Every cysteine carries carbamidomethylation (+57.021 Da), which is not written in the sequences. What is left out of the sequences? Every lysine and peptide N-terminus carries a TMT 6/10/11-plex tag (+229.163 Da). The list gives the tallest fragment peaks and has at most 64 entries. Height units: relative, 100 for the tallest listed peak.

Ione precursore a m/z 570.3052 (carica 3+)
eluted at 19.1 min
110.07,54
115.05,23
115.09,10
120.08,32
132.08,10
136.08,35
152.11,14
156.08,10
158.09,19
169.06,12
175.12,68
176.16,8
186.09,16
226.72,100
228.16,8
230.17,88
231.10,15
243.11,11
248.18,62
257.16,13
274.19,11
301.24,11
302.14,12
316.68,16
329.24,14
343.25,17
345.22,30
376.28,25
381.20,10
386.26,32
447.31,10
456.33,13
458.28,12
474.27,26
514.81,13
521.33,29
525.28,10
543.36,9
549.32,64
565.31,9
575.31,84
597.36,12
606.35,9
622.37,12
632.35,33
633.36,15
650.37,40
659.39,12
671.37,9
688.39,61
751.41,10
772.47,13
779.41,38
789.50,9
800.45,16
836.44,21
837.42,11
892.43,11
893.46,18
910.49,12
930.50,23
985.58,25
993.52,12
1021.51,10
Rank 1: VGYTEGGQLTEAVR
Estimated confidence: very high
Alternative assignments: nothing close
Modifications: only the fixed ones
Formula: C71[13C]4H122N19[15N]O25
Precursor mass error: -3.3 ppm
Residues whose order the peaks leave open: none
Peak identities: 115.05 int GG; 136.08 imm Y; 158.09 y1-NH3; 175.12 y1; 186.09 int GQ; 230.17 cleaved tag; 231.10 int TE; 243.11 int GGQ; 257.16 y2-NH3; 274.19 y2; 301.24 a1; 302.14 int TEA; 329.24 b1; 345.22 y3; 386.26 b2; 474.27 y4; 521.33 a3; 549.32 b3; 575.31 y5; 622.37 a4; 632.35 b4-H2O; 633.36 b4-H2O isotope; 650.37 b4; 671.37 y6-NH3; 688.39 y6; 751.41 a5; 779.41 b5; 836.44 b6; 893.46 b7; 930.50 y9; 993.52 a8; 1021.51 b8

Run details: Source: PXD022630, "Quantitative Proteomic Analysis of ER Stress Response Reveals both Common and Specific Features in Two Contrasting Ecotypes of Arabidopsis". Organism(s): Arabidopsis thaliana. Sample details: material: whole seedlings. Digestion protease: trypsin. Peptides were fragmented with HCD and the spectra were recorded on Q Exactive.